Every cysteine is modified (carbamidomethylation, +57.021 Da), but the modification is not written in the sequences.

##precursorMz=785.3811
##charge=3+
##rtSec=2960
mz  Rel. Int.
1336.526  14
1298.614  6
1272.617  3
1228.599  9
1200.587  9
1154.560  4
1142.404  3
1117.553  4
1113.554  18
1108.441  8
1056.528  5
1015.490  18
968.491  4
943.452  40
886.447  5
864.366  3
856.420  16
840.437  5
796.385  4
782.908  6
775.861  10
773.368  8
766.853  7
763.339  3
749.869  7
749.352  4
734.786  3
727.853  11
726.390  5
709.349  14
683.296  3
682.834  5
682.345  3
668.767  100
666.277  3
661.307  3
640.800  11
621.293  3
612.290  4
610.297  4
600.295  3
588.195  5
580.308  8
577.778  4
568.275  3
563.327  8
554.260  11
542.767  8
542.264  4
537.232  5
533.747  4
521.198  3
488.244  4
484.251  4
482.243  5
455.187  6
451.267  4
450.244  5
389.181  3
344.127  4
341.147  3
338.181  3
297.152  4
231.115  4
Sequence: AIHQIYNQDASGLSFEELYR [fairly high]
Intensity explained: 39%
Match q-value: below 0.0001
Observed mass: 2353.121 Da
Order not fixed by the main ion series: A1-Q4, Y19-R20
Fragment matches:
338.181: y2
451.267: y3
580.308: y4
709.349: y5
856.420: y6
943.452: y7
1056.528: y8
1113.554: y9
1200.587: y10
450.244: b4
563.327: b5
726.390: b6
840.437: b7
968.491: b8
542.264: b9^2
1154.560: b10
577.778: b10^2
621.293: b11^2
1298.614: b12
749.869: b14^2
749.352: y13-NH3^2
533.747: b9-NH3^2
612.290: b11-H2O^2
640.800: b12-H2O^2
521.198: int(YNQD)
Likely co-fragmented peptide: NPENVELYQFMGK [z=2] - b3 341.147, b4 455.187, y4 482.243, b5 554.260, y5 610.297, b6 683.296, y6 773.368, b7 796.385, y7 886.447, y8 1015.490, y10 1228.599

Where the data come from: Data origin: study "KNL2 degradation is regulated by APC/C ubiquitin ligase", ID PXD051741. Species of origin: Arabidopsis thaliana. Sample conditions: extract: IgG bead affinity purification, in-gel tryptic digest. Protease for the digest: trypsin. Instrument | maXis.